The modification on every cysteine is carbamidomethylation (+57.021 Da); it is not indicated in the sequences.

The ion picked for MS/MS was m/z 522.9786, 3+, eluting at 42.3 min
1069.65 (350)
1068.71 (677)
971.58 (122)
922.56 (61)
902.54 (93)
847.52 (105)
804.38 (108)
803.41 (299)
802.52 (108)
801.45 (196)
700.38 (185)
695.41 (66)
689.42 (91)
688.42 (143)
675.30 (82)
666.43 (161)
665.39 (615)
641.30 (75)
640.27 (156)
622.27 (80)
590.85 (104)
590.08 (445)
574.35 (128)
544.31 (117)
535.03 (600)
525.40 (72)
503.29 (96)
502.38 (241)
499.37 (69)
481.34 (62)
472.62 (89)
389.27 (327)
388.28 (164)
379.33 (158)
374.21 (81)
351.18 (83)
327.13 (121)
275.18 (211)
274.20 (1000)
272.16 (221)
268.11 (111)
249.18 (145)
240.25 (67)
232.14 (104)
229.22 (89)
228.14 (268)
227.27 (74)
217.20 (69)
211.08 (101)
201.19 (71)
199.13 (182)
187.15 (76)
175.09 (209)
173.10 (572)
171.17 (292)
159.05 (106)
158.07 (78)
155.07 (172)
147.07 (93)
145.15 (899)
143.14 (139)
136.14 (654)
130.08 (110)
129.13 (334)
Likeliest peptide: TAVVQPGLLNAEVKK
Confidence: 0.99
Lower-ranked matches: none in contention
Modified residues: none
Monoisotopic mass: 1565.9141 Da
Bond coverage: 12 of 14
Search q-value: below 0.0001
Protein match: Glycolate oxidase FAD-linked subunit (MSMEI_4909, I7FRG0)
Protein's organism: Mycolicibacterium smegmatis
Observed mass: 1565.914 Da
Order not shown by the fragments: T1-A2, V4-Q5
Identified fragments:
a2 145.15
y10 1068.71
y10 2+ 535.03
b2 173.10
y10 isotope 1069.65
y1-H2O 129.13
b3 272.16
y2 275.18
y7 801.45
b2-H2O 155.07
y6 688.42
y5 574.35
y9 971.58
b7 2+ 327.13
y7 3+ 268.11
y7 isotope 802.52
y4 503.29
y1 147.07
y3 374.21
b5 499.37
b5-H2O 481.34

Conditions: The sample derives from Mycolicibacterium smegmatis. Cleavage enzyme: trypsin. Instrument of acquisition: Orbitrap Fusion. The fragment scans are low resolution (about ±0.5 m/z).